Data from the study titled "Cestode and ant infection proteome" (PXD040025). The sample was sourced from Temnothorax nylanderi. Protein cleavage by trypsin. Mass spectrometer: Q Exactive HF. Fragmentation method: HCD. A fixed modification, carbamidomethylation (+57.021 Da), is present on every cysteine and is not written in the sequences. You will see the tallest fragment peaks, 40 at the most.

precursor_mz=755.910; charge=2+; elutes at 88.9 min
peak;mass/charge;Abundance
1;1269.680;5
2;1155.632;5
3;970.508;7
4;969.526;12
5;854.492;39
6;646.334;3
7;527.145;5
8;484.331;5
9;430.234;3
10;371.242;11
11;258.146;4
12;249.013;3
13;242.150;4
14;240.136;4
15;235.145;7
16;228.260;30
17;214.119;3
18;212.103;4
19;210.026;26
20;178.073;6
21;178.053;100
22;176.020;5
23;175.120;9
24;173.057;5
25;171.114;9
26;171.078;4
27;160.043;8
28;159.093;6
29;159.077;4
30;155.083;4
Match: GLANSVDPCLLPVR (99%)
Explained intensity: 29%; Backbone bonds with an ion: 8 of 13; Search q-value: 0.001; Order taken from the database: G1-L2, S5-V6, P8-L10, P12-V13
Annotation:
- y1, 175.12
- y3, 371.24
- y4, 484.33
- y7, 854.49
- y8, 969.53
- y10, 1155.63
- y11, 1269.68
- b2, 171.11
- b3, 242.15